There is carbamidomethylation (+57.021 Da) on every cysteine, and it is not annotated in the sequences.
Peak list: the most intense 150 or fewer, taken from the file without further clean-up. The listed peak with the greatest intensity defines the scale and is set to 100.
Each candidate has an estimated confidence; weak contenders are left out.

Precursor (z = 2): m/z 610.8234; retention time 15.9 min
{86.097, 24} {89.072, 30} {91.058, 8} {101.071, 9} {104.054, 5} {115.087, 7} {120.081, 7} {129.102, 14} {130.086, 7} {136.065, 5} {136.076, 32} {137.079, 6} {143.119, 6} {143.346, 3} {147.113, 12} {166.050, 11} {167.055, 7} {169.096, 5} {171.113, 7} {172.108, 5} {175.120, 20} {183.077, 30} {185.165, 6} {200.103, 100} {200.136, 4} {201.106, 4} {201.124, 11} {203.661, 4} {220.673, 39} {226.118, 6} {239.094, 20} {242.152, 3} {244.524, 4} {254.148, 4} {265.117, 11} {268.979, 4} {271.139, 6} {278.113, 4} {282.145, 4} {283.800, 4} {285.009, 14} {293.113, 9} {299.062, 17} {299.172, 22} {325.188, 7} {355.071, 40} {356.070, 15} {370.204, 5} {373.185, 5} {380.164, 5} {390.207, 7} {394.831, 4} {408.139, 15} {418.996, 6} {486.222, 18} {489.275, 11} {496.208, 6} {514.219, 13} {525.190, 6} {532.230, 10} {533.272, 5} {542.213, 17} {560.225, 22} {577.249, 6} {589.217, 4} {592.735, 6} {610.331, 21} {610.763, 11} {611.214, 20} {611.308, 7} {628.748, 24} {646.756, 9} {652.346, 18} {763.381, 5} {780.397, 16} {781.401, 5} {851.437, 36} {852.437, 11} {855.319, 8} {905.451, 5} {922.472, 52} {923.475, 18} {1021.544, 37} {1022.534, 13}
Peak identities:
y1	175.120
y3	390.207
y4	489.275
y5	652.346
y6	780.397
y7	851.437
y8	922.472
y9	1021.544
b2	200.103
b3	299.172
b4	370.204
y3-NH3	373.185
y6-NH3	763.381
y8-NH3	905.451
b2-NH3	183.077
b3-NH3	282.145
a2	172.108
VA-CO internal	143.119
VA internal	171.113
VAA internal	242.152
AAQ internal	271.139
imm(Q)	101.071
imm(Y)	136.076
imm(Y) isotope	137.079
b2 isotope	201.106
y6 isotope	781.401
y7 isotope	852.437
y8 isotope	923.475
ID: AQVAAQYVNTR
Certainty: firm, 99%
Other contenders: n/a
Modified residues: none; Precursor error: +1.1 ppm; Share of listed intensity explained: 44%; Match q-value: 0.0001; Protein: NEDD8-activating enzyme E1 catalytic subunit (UBA3, Q99344); Position in protein: 59-69; Protein's organism: Saccharomyces cerevisiae

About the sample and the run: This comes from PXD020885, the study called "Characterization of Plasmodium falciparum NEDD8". Species: Saccharomyces cerevisiae. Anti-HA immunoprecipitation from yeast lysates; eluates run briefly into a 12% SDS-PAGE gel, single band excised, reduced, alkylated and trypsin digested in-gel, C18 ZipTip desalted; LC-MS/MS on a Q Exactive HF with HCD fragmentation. Recorded for this sample: strain: BY4741; material: anti-HA immunoprecipitate of cell lysate; genotype: rub1 deletion expressing HA-tagged P. falciparum NEDD8; treatment: anti-HA immunoprecipitation; medium: YPD; extract: in-gel tryptic digest. The digestion used trypsin. Fragmentation: HCD; instrument: Q Exactive HF.